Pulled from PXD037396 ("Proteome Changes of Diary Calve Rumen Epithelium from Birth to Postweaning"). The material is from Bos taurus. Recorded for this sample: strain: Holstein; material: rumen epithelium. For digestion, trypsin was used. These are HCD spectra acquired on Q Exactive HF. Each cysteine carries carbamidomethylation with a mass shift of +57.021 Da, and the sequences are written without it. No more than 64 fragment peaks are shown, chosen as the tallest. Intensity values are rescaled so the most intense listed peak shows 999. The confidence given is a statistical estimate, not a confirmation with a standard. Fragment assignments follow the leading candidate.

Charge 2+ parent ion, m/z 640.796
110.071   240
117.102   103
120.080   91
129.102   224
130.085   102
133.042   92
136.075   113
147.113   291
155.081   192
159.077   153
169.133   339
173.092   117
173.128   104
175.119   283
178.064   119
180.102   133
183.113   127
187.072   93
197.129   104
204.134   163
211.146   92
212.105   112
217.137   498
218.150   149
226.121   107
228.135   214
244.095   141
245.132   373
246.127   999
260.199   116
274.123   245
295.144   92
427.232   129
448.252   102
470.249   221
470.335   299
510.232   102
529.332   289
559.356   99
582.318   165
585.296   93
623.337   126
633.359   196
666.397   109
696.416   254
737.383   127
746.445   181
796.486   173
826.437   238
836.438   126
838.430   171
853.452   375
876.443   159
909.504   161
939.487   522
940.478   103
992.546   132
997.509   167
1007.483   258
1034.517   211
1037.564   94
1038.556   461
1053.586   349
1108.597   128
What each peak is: 246.127 a2 | 147.113 y1 | 1007.483 y10 | 274.123 b2 | 129.102 y1-H2O | 204.134 y2 | 876.443 y9 | 130.085 y1-NH3 | 133.042 a1
Top hit: CIMGQDGTTLGK
Confidence: highly likely, 90%
Theoretical neutral mass: 1279.5901 Da | Backbone bonds with an ion: 4 of 11 | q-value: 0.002
Further peaks fit a co-eluting peptide: ATAGAYIASQTVK [z=2] - 173.092 b2 | 633.359 y6 | 746.445 y7 | 909.504 y8 | 1037.564 y10 | 1108.597 y11